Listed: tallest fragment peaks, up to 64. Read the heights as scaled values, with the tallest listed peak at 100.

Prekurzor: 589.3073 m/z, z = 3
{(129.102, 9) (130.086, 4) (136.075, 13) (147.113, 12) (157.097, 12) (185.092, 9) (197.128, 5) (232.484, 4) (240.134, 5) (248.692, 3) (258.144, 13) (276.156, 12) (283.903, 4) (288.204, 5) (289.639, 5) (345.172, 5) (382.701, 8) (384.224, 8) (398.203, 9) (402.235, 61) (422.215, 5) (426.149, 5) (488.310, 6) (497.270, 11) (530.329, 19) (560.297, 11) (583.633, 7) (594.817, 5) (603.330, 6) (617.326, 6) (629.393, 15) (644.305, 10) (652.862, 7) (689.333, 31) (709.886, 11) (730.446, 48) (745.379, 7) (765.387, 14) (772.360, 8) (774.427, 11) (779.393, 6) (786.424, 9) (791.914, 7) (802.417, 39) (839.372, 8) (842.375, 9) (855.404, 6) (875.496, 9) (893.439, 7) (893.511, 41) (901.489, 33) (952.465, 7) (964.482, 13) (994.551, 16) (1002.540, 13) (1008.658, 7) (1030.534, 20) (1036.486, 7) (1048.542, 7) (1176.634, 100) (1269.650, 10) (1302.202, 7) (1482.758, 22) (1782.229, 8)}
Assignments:
ion	m/z
y1-H2O	129.102
y1-NH3	130.086
immonium Y	136.075
y1	147.113
a2	157.097
b2	185.092
int PV	197.128
y4-H2O	384.224
b4	398.203
y4	402.235
b5	497.270
y5	530.329
y15+++	560.297
prec-NH3+++	583.633
y6	629.393
b6	644.305
y7	730.446
b7	772.360
b8-H2O	855.404
y8-H2O	875.496
y8	893.511
y9	994.551
b9	1036.486
y11	1269.650
y13	1482.758
Best match: SPVNVM(ox)QTYTVKPGTK (secure)
Modified residues: oxidation on M6; Formula: C77H128N20O25S; Mass error: -4.5 ppm; Share of listed intensity explained: 44%; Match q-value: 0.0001
Further peaks fit a co-eluting peptide: GRFEAQLVEK, 2+, precursor 588.82. Ions: y2 276.156, y4 488.310, b6 689.333, b7 802.417, b8 901.489, b9 1030.534

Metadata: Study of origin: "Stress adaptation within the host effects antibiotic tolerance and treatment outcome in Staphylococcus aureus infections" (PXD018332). The sample under study is from Staphylococcus aureus. The study asks how host-mediated stress (acidic pH, neutrophils, murine abscesses) and antibiotic treatment promote antibiotic-tolerant persisters in Staphylococcus aureus. Proteomics of insoluble protein fractions was used to link protein aggregation with dormancy and regrowth. Sample conditions: extract: insoluble protein fraction, trypsin digest. The proteins underwent trypsin digestion. The mass spectrometer was Q Exactive.